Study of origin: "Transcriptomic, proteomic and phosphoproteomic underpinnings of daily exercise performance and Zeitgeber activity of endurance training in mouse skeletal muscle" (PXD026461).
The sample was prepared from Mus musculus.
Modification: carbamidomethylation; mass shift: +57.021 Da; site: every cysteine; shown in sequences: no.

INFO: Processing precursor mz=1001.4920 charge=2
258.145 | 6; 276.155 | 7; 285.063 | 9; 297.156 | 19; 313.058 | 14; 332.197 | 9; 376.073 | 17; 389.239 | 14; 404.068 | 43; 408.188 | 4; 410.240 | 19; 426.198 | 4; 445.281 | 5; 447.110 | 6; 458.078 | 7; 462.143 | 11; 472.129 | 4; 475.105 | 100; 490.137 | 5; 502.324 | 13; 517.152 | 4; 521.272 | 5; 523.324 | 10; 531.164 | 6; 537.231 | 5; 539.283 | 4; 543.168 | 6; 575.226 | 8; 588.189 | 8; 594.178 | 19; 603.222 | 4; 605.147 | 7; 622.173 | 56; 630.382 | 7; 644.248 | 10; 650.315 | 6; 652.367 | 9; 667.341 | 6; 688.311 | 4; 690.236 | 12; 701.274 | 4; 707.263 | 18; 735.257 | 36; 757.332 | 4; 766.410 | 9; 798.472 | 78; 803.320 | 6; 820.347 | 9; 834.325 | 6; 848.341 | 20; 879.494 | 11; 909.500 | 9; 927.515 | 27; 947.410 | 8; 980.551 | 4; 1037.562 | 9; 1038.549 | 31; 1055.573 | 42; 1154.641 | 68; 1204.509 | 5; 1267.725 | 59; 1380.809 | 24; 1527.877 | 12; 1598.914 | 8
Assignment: CY[Phospho]AFLLVQEPAQIIEK, probability 99%
Modifications: phosphorylation on Y2; Elemental formula: C89H141N20O28PS; Mass error: +0.6 ppm; Explained intensity: 83%; From protein: Titin (Ttn, A2ASS6); Residues: 6019-6034; Neutral mass: 2000.969 Da; Residues the ladder does not order: C1-Y2, P10-A11, E15-K16
Assigned peaks:
m/z 475.11: b(3)
m/z 798.47: y(7)
m/z 1154.64: y(10)
m/z 1267.73: y(11)
m/z 622.17: b(4)
m/z 404.07: b(2)
m/z 1055.57: y(9)
m/z 735.26: b(5)
m/z 1038.55: y(9)-NH3
m/z 927.52: y(8)
m/z 1380.81: y(12)
m/z 848.34: b(6)
m/z 410.24: internal-PAQI
m/z 297.16: internal-PAQ
m/z 594.18: a(4)
m/z 707.26: a(5)
m/z 376.07: a(2)
m/z 389.24: y(3)
m/z 502.32: y(4)
m/z 1527.88: y(13)
m/z 462.14: internal-Y[Phospho]AF
m/z 523.32: internal-PAQII
m/z 652.37: internal-PAQIIE
m/z 820.35: a(6)
m/z 332.20: internal-AFL
m/z 1037.56: y(9)-H2O
m/z 909.50: y(8)-H2O
m/z 575.23: internal-Y[Phospho]AFL
m/z 947.41: b(7)
m/z 1598.91: y(14)
m/z 630.38: y(5)
m/z 276.16: y(2)
m/z 258.15: y(2)-H2O
m/z 447.11: a(3)
m/z 1204.51: b(9)
m/z 445.28: internal-AFLL
m/z 426.20: internal-QEPA